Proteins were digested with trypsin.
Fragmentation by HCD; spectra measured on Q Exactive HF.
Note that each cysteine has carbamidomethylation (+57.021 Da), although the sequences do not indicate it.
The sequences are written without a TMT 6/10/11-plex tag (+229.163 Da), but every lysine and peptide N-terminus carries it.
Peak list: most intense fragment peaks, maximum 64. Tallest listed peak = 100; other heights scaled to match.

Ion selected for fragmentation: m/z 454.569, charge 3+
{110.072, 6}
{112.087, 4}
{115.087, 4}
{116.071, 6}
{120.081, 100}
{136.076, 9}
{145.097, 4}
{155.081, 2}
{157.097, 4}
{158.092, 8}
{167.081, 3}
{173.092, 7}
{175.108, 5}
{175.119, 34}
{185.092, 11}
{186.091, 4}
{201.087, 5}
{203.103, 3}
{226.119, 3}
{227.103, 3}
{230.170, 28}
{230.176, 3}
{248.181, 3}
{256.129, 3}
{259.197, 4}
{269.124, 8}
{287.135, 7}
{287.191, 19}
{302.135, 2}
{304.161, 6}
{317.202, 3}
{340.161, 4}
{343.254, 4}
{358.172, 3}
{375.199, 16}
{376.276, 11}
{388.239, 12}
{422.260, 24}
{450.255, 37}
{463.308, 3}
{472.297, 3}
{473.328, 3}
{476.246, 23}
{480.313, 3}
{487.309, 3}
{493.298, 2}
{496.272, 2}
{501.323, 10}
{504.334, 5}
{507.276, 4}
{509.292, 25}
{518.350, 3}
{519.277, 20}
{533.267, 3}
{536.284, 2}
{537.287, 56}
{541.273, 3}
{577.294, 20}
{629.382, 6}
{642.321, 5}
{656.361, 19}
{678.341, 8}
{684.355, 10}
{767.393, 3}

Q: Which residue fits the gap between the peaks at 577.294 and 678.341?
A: Observed difference: 101.047. Matching residue: threonine (T). Residue mass: 101.048.

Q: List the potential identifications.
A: GYSFTTTAER
P(correct): 99%

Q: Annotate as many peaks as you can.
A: 175.12 = y1 +R, 304.16 = y2 +E, 375.20 = y3 +A, 476.25 = y4 +T, 577.29 = y5 +T, 678.34 = y6 +T, 287.19 = b1 +G, 450.26 = b2 +Y, 537.29 = b3 +S, 684.36 = b4 +F, 158.09 = y1-NH3, 287.14 = y2-NH3, 358.17 = y3-NH3, 519.28 = b3-H2O, 767.39 = b5-H2O, 259.20 = a1, 422.26 = a2, 509.29 = a3, 656.36 = a4, 145.10 = internal-TA-CO, 155.08 = internal-TA-H2O, 173.09 = internal-TA, 175.11 = internal-TT-CO, 185.09 = internal-TT-H2O, 201.09 = internal-AE, 203.10 = internal-TT, 302.14 = internal-TAE, 112.09 = immonium R-NH3, 120.08 = immonium F, 136.08 = immonium Y, 230.17 = tag ion